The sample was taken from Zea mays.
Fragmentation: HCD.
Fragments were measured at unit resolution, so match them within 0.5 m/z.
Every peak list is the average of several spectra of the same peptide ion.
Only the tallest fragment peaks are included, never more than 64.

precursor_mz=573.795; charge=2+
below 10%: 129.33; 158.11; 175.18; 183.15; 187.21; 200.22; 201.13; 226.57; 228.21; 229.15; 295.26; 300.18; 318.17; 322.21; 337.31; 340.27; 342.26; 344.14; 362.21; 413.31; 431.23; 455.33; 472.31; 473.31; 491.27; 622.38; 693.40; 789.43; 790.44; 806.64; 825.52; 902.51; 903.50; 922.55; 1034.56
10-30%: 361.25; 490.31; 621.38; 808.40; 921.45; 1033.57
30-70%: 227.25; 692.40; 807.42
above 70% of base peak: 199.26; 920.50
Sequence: LLLDAMEGER
Probability: 99%
Modifications: none
Bond coverage: 8 of 9
Order taken from the database: G8-E9
Fragment assignments: 175.18 (y1); 199.26 (a2); 227.25 (b2); 361.25 (y3); 362.21 (y3 13C); 490.31 (y4); 491.27 (y4 13C); 621.38 (y5); 622.38 (y5 13C); 692.40 (y6); 693.40 (y6 13C); 790.44 (y7-17); 807.42 (y7); 808.40 (y7 13C); 825.52 (b8-18); 902.51 (y8-18); 920.50 (y8); 921.45 (y8 13C); 1033.57 (y9); 1034.56 (y9 13C)